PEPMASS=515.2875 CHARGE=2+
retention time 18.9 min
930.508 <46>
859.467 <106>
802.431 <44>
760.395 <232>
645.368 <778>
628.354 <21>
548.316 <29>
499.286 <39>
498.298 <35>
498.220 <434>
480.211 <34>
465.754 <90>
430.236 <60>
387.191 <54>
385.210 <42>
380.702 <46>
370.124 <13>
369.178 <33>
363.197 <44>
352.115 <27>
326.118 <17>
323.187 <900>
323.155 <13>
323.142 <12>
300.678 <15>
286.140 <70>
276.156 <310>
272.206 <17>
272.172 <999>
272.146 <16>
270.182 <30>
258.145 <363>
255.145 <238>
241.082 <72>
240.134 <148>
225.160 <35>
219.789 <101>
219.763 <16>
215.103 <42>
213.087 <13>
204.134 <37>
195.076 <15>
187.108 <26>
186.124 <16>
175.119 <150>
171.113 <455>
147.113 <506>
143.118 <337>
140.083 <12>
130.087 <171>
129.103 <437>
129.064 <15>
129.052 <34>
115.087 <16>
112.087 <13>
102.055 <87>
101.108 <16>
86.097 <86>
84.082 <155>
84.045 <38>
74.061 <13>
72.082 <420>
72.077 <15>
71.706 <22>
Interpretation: VAVDPK[+57.0215]STR [good, 90%]
PTMs: carbamidomethylation on K6 | Elemental formula: C43H76N14O15 | Calculated mass: 1028.5615 Da | Matched intensity: 45% | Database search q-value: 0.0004 | Protein: Aconitate hydratase, mitochondrial (mAcon1, Q9VIE8) | Residues: 564-572 | Observed mass: 1028.560 Da
Ion assignments:
* 175.119 = y(1)
* 363.197 = y(3)
* 548.316 = y(4)
* 645.368 = y(5)
* 323.187 = y(5)++
* 760.395 = y(6)
* 380.702 = y(6)++
* 859.467 = y(7)
* 430.236 = y(7)++
* 930.508 = y(8)
* 465.754 = y(8)++
* 171.113 = b(2)
* 270.182 = b(3)
* 385.210 = b(4)
* 143.118 = a(2)
* 187.108 = int VD-CO
* 213.087 = int DP
* 215.103 = int VD
* 286.140 = int AVD
* 72.082 = imm. V
* 74.061 = imm. T
* 112.087 = imm. R-NH3

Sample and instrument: Origin (species): Drosophila melanogaster. The study examines how the CELF family RNA-binding protein Bruno 1 (Bru1) controls myofibril assembly, growth and maturation and a developmental splicing transition in Drosophila indirect flight muscle. Whole-proteome label-free mass spectrometry compared control (w1118) and bru1 mutant (bru1M2) flight muscle at 72 h after puparium formation and in 1-day adults, with 4 biological replicates per genotype, alongside mRNA-Seq. Sample details: material: flight muscle. The digestion used trypsin. Mass spectrometer Q Exactive HF, fragmentation HCD.